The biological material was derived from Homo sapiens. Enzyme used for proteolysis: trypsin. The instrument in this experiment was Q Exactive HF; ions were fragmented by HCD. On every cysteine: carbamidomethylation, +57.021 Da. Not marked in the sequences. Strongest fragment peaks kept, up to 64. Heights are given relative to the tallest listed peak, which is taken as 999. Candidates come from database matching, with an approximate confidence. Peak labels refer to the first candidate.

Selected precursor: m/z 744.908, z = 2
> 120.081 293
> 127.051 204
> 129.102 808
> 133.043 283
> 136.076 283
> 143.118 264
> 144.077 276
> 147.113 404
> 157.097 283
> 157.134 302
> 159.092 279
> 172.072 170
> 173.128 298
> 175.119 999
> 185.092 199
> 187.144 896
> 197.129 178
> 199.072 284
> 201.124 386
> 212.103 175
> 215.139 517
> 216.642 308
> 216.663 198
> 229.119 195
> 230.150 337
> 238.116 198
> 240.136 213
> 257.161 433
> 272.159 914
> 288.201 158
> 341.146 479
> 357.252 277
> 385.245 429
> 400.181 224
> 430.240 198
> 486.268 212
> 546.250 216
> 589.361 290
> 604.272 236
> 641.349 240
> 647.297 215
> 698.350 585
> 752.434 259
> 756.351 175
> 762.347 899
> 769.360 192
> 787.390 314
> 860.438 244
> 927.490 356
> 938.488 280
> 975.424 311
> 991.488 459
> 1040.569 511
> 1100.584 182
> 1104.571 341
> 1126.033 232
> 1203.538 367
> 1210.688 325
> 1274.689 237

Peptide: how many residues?
13 residues long.

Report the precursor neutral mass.
It is 1487.801 Da, since (m/z − 1.00728) × 2 gives that value.

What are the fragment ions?
- 175.119: y(1)
- 762.347: y(6)
- 991.488: y(8)
- 1104.571: y(9)
- 1274.689: y(11)
- 215.139: b(2)
- 272.159: b(3)
- 385.245: b(4)
- 486.268: y(4)-CH4SO
- 698.350: y(6)-CH4SO
- 927.490: y(8)-CH4SO
- 1040.569: y(9)-CH4SO
- 1210.688: y(11)-CH4SO
- 197.129: b(2)-H2O
- 187.144: a(2)
- 357.252: a(4)

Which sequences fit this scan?
1) TIGILTKPDLM[+15.9949]DR, probability 99%

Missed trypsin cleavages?
Zero missed sites.

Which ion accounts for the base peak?
m/z 175.119 is y(1): the last residue (R), charge 1+.

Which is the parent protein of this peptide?
Interferon-induced GTP-binding protein Mx2 (MX2, P20592), residues 289 to 301.

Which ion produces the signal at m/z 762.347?
The peak at m/z 762.347 is the ion y(6), which here means the last 6 residues (PDLMDR), charge 1+.